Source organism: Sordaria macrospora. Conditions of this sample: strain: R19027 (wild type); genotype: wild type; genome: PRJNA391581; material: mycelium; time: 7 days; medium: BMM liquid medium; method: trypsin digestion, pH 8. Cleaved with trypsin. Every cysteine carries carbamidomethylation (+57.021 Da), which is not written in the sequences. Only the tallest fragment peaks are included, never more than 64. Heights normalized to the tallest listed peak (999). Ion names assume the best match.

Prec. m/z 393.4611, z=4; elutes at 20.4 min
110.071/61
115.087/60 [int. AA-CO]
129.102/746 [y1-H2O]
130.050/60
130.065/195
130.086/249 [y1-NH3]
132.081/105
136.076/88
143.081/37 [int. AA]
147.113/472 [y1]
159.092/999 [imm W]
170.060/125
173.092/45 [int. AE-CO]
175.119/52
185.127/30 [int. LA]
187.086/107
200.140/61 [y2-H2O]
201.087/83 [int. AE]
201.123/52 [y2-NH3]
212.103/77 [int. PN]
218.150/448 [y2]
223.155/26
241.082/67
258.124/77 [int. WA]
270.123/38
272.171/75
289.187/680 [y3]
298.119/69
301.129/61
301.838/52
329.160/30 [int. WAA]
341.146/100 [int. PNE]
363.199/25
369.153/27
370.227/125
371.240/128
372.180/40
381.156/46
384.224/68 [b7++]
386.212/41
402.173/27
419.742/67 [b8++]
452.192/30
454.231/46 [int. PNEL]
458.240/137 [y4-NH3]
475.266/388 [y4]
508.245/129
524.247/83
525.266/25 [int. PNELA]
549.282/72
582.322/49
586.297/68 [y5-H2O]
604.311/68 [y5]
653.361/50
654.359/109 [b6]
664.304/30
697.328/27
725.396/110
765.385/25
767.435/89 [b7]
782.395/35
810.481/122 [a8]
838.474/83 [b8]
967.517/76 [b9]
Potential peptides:
1) GKKPNELAEEWAAK (prob. 99%)
PTMs: none
Formula: C70H111N19O22
Precursor error: +0.1 ppm
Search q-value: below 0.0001
Organism: Sordaria macrospora
Neutral mass: 1569.815 Da
Residues whose order the peaks leave open: G1-E6